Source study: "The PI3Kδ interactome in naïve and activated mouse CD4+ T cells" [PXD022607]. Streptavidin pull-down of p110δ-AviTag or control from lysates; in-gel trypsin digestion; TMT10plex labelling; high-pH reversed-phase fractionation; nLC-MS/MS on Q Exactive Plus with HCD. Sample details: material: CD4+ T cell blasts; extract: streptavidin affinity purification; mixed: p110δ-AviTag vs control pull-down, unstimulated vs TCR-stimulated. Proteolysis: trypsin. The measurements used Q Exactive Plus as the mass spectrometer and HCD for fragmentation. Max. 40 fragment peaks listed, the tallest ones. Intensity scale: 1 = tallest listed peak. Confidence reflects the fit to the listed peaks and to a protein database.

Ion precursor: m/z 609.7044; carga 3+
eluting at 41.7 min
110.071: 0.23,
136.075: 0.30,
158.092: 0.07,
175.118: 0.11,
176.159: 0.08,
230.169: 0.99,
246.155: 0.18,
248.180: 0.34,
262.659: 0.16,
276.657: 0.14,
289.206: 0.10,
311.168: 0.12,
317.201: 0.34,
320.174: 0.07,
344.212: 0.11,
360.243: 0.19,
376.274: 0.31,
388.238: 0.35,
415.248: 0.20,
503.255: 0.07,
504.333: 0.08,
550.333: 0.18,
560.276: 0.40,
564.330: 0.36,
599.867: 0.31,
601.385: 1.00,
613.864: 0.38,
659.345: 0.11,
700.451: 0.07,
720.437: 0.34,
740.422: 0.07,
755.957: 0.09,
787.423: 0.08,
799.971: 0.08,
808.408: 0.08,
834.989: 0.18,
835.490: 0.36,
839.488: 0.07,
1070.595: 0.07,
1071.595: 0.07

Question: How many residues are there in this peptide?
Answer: Length: 12 residues.

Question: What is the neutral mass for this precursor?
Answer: Computed: 1826.091 Da. Method: (m/z − 1.00728) × 3.

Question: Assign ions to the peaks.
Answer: 376.274 y1; 504.333 y2; 601.385 y3; 700.451 y4; 720.437 y10²⁺; 755.957 y11²⁺; 317.201 b1; 388.238 b2; 564.330 b8²⁺; 613.864 b9²⁺; 289.206 a1; 360.243 a2; 740.422 int. PGGGNK(tmt); 230.169 whole tag

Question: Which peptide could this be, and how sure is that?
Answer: (tmt)-SAPGGGNK(tmt)VPQK(tmt) (0.99)

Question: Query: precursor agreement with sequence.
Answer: Computed m/z 609.7067, giving -3.8 ppm error.

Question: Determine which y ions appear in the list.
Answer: y1, y2, y3, y4, y10 and y11.